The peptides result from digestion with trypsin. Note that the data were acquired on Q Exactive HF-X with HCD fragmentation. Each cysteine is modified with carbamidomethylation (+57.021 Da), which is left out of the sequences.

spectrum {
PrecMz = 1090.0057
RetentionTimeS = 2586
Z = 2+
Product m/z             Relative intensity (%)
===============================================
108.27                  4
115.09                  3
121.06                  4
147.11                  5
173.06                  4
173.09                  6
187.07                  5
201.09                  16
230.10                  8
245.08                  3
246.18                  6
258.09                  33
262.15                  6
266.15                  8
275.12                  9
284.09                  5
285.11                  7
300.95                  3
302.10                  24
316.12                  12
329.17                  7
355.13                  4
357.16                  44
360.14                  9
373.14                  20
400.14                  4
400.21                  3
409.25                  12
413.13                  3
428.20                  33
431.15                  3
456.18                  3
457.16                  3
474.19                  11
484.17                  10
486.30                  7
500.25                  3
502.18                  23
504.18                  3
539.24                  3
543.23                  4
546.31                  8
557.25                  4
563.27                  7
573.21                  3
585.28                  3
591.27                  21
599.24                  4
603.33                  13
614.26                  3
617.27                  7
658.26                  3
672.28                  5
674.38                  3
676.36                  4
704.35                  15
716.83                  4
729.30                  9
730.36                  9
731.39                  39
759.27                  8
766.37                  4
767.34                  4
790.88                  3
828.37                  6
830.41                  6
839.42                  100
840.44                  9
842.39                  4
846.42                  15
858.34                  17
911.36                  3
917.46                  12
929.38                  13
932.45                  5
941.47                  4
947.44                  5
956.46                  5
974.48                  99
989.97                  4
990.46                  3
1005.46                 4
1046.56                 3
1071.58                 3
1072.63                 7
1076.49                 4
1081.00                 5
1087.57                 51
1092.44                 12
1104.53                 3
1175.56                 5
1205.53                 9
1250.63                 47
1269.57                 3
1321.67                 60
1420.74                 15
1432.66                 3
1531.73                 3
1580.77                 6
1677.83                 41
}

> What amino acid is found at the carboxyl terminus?
Lysine, i.e. K.

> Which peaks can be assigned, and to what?
147.11 y1, 246.18 y2, 409.25 y3, 546.31 y4, 603.33 y5, 731.39 y7, 846.42 y8, 917.46 y9, 974.48 y10, 1087.57 y11, 1250.63 y12, 1321.67 y13, 1420.74 y14, 1580.77 y15, 790.88 y15++, 1677.83 y16, 839.42 y16++, 932.45 y18++, 989.97 y19++, 201.09 b2, 316.12 b3, 373.14 b4, 502.18 b5, 599.24 b6, 759.27 b7, 858.34 b8, 929.38 b9, 1092.44 b10, 1205.53 b11, 830.41 y16-H2O++, 355.13 b4-H2O, 484.17 b5-H2O, 911.36 b9-H2O, 173.09 a2, 474.19 a5, 1081.00 precursor-H2O++, 173.06 internal DG, 187.07 internal GE, 230.10 internal PC-CO, 245.08 internal ED, 258.09 internal PC, 284.09 internal EDG-H2O, 302.10 internal EDG, 357.16 internal PCV, 400.21 internal HYV, 428.20 internal PCVA, 431.15 internal EDGE, 591.27 internal PCVAY, 704.35 internal PCVAYI

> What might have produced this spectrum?
AEDGEPCVAYIGADGAGHYVK
P(correct): 99%

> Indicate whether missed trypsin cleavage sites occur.
Missed sites: 0.

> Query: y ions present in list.
y1, y2, y3, y4, y5, y7, y8, y9, y10, y11, y12, y13, y14, y15, y16, y18 and y19.